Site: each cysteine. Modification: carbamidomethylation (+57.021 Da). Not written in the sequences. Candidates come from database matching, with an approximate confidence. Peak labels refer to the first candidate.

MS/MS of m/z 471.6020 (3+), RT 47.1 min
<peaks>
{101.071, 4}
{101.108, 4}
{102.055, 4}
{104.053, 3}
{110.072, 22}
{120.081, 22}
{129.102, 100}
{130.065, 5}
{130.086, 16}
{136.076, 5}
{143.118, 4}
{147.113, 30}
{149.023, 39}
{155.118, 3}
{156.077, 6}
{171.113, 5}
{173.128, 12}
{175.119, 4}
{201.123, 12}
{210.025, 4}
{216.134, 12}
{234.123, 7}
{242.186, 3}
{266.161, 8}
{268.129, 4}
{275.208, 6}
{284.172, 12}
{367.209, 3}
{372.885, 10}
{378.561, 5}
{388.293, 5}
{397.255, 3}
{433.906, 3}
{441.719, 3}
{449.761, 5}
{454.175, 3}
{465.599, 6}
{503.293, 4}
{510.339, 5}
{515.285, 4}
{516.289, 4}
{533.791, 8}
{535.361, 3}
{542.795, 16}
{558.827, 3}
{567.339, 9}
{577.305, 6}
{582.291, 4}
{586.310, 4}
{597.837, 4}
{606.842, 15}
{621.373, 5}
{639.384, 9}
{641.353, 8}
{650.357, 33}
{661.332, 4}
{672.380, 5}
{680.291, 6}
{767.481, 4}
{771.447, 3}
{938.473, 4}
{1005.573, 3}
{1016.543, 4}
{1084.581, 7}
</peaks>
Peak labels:
147.113: y1
284.172: y2
397.255: y3
510.339: y4
639.384: y5
767.481: y6
449.761: y7++
1084.581: y9
542.795: y9++
606.842: y10++
650.357: y11++
433.906: y11+++
201.123: b2
515.285: b5
1016.543: b9
129.102: y1-H2O
130.086: y1-NH3
266.161: y2-H2O
621.373: y5-H2O
533.791: y9-H2O++
597.837: y10-H2O++
641.353: y11-H2O++
173.128: a2
465.599: p-H2O+++
216.134: int(SK)
101.108: imm. K
102.055: imm. E
104.053: imm. M
110.072: imm. H
Top candidate: LSKGEMKELLHK 0.99
Modifications: none
Theoretical neutral mass: 1411.7857 Da
Precursor error: -1.1 ppm
Share of listed intensity explained: 64%
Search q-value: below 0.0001
Protein's organism: Homo sapiens
Stretches of unproven order: G4-E5

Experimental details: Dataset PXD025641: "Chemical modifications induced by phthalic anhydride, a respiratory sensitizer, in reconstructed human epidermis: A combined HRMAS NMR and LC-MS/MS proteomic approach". The sample under study is from Homo sapiens. Sample details: material: reconstructed human epidermis. Cleavage enzyme: trypsin. Acquisition instrument: Q Exactive HF.